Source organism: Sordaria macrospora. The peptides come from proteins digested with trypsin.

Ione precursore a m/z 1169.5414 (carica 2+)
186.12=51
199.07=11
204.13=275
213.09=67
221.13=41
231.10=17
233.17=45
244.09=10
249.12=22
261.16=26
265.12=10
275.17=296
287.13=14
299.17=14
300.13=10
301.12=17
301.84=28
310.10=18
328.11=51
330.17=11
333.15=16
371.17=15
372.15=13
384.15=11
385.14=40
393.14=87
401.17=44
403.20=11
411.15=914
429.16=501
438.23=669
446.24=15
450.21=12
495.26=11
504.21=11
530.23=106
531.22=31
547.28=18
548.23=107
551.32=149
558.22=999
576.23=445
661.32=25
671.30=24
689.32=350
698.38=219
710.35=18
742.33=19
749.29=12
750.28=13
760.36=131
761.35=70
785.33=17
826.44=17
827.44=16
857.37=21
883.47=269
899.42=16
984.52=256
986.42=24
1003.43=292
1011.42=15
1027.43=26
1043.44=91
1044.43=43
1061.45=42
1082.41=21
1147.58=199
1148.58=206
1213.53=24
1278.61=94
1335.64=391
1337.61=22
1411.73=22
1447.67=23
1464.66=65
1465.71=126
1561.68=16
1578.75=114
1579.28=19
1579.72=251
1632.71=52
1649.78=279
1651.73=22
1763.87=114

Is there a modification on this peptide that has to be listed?
Yes, it bears cyclisation to pyroglutamate on the N-terminus.

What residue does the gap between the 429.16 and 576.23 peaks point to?
The gap is 147.07, which matches phenylalanine (F), residue mass 147.07.

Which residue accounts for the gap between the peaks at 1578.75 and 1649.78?
Gap: 71.03 | Match: alanine (A) | Residue mass: 71.04

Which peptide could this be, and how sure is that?
1. [Gln->pyro-Glu]-QSETFIANEGMYTGQFIYAGK: 99%

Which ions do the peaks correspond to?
{"186.12": "y2-H2O", "199.07": "b2", "204.13": "y2", "213.09": "int(ET-H2O)", "221.13": "int(TF-CO)", "231.10": "int(ET)", "233.17": "int(FI-CO)", "244.09": "int(NE)", "249.12": "int(TF)", "261.16": "int(FI)", "275.17": "y3", "287.13": "int(TGQ)", "299.17": "int(IAN)", "301.12": "int(NEG)", "310.10": "b3-H2O", "328.11": "b3", "333.15": "int(GQF)", "372.15": "int(ANEG)", "401.17": "a4", "411.15": "b4-H2O", "429.16": "b4", "438.23": "y4", "495.26": "int(FIYA)", "548.23": "a5", "551.32": "y5", "558.22": "b5-H2O", "576.23": "b5", "661.32": "a6", "671.30": "b6-H2O", "689.32": "b6", "698.38": "y6", "742.33": "b7-H2O", "760.36": "b7", "826.44": "y7", "857.37": "b8-NH3", "883.47": "y8", "984.52": "y9", "986.42": "b9-NH3", "1003.43": "b9", "1043.44": "b10-NH3", "1147.58": "y10", "1278.61": "y11", "1335.64": "y12", "1447.67": "y13-NH3", "1464.66": "y13", "1561.68": "y14-NH3", "1578.75": "y14", "1632.71": "y15-NH3", "1649.78": "y15"}

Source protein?
60S ribosomal protein L2 (SMACR_08848, A0A8S8ZX45), residues 72 to 92.

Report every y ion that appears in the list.
y2, y3, y4, y5, y6, y7, y8, y9, y10, y11, y12, y13, y14 and y15.

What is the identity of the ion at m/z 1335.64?
The ion y12 accounts for m/z 1335.64: the last 12 residues (GMYTGQFIYAGK), charge 1+.